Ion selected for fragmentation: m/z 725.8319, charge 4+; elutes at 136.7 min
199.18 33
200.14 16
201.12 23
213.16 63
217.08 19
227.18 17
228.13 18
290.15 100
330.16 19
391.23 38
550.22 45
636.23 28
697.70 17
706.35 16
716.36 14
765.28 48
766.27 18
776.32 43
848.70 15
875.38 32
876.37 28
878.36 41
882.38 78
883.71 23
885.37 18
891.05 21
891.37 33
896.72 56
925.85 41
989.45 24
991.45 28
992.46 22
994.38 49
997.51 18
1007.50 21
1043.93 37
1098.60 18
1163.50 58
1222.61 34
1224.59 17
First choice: [Carbamyl]-LVTDLTKVHTEC[Carbamidomethyl]C[Carbamidomethyl]HGDLLEC[Carbamidomethyl]ADDR (probable)
Formula: C117H190N36O44S3
Bonds covered: 11 of 23
From protein: Albumin (ALB, P02768)
Protein's organism: Homo sapiens
Precursor neutral mass: 2899.298 Da
Order not fixed by the main ion series: L1-V2, D4-K7, T10-H14, G15-D16, C20-D22, D23-R24
Peak labels:
* 290.15 = y(2)
* 636.23 = y(5)
* 765.28 = y(6)
* 878.36 = y(7)
* 991.45 = y(8)
* 1163.50 = y(10)
* 925.85 = y(15)^2
* 994.38 = y(16)^2
* 1043.93 = y(17)^2
* 848.70 = y(21)^3
* 882.38 = y(22)^3
* 199.18 = internal-LL-28
* 201.12 = internal-VT
* 217.08 = internal-TD
* 227.18 = internal-LL
* 330.16 = internal-TDL

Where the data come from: Taxonomy: Homo sapiens. Sample conditions: strain: LoVo. The proteins were cleaved with trypsin. Method used for fragmentation: HCD.